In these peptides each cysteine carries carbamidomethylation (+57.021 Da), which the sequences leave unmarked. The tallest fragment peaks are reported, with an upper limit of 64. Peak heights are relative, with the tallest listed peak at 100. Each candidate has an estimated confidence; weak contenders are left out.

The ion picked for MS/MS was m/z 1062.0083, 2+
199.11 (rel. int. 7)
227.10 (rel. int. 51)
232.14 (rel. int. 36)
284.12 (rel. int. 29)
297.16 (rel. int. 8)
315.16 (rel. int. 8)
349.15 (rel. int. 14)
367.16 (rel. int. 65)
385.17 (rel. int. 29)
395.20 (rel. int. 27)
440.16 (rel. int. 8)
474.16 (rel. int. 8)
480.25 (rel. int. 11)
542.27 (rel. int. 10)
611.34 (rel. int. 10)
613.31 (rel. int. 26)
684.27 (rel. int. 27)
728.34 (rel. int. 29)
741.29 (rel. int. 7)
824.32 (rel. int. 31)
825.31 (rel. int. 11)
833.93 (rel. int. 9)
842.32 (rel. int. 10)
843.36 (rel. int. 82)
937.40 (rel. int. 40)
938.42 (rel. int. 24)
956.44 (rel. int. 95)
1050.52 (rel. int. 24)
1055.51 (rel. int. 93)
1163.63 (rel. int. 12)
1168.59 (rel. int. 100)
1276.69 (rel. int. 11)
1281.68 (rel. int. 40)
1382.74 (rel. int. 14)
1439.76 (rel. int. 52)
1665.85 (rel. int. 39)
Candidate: [-17.0265]-QVSCPEGTIIVIDDAFYGR - very high, 99%
Modifications: cyclisation to pyroglutamate on the N-terminus | Elemental formula: C94H143N23O31S | Theoretical neutral mass: 2122.0041 Da | Precursor mass error: -1.0 ppm | Intensity explained: 84% | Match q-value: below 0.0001 | Protein's organism: Nezara viridula
Identified fragments:
* 199.11 = PE-CO internal
* 227.10 = PE internal
* 232.14 = y2
* 284.12 = PEG internal
* 385.17 = PEGT internal
* 395.20 = y3
* 440.16 = b4-H2O
* 474.16 = SCPE internal
* 542.27 = y4
* 611.34 = PEGTII internal
* 613.31 = y5
* 684.27 = b6
* 728.34 = y6
* 741.29 = b7
* 824.32 = b8-H2O
* 825.31 = b8-NH3
* 843.36 = y7
* 937.40 = b9-H2O
* 938.42 = y8-H2O
* 956.44 = y8
* 1055.51 = y9
* 1168.59 = y10
* 1281.68 = y11
* 1382.74 = y12
* 1439.76 = y13
* 1665.85 = y15

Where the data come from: Sample species: Nezara viridula. Sample details: material: salivary glands; sex and stage: mature female; extract: soluble protein extract, trypsin digest. Proteolytic enzyme: trypsin. MS instrument: Q Exactive Plus.